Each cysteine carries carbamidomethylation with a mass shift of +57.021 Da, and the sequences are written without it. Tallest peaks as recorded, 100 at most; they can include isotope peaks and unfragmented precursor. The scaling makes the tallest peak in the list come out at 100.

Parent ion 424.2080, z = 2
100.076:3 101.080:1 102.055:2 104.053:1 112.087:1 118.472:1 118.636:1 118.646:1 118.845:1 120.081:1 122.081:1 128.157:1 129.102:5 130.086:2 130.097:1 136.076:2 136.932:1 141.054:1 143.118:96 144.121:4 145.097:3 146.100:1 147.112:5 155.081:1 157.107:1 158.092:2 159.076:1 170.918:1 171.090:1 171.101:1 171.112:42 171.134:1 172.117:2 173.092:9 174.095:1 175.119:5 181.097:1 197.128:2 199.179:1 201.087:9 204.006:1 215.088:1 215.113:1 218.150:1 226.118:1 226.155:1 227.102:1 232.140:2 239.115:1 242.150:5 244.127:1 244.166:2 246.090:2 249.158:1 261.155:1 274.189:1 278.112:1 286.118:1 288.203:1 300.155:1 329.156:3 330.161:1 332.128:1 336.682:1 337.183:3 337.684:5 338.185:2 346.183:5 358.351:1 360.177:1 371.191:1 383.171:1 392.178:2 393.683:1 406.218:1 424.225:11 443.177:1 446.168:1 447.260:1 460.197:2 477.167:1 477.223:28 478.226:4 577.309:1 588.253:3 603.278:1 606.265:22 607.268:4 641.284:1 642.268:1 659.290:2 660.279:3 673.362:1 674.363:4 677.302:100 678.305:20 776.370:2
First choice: AVAEMNGR
Confidence in the match: 0.99
Theoretical neutral mass: 846.4018 Da
Precursor error: -0.4 ppm
Backbone bonds with an ion: 7 of 7
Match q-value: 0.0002
Order not fixed by the main ion series: none
Interpreted peaks: y1 at 175.119; y2 at 232.140; y3 at 346.183; y4 at 477.223; y4²⁺ at 239.115; y5 at 606.265; y6 at 677.302; y7 at 776.370; b2 at 171.112; b3 at 242.150; b4 at 371.191; y1-H2O at 157.107; y1-NH3 at 158.092; y2-NH3 at 215.113; y3-NH3 at 329.156; y4-NH3 at 460.197; y5-H2O at 588.253; y6-H2O at 659.290; y6-NH3 at 660.279; a2 at 143.118; int AE-CO at 173.092; int AE at 201.087; int MN at 246.090; int VAE at 300.155; int AEM at 332.128; int AEMN at 446.168; immonium E at 102.055; immonium M at 104.053; immonium R-NH3 at 112.087; a2 iso1 at 144.121; b2 iso1 at 172.117; int AE-CO iso1 at 174.095; y3-NH3 iso1 at 330.161; y4 iso1 at 478.226; y5 iso1 at 607.268; y6 iso1 at 678.305

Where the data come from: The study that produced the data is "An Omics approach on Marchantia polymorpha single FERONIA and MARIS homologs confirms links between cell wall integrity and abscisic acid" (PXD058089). The sample material stems from Marchantia polymorpha. Sample details: run type: fraction series; material: thallus with rhizoids; pooled conditions: Tak-1, Tak-2, Mpfer-1, Mpmri-1; extract: strong cation exchange fractionation; fraction: SCX fraction 6. Cleaved with trypsin. Acquired on Q Exactive Plus with HCD.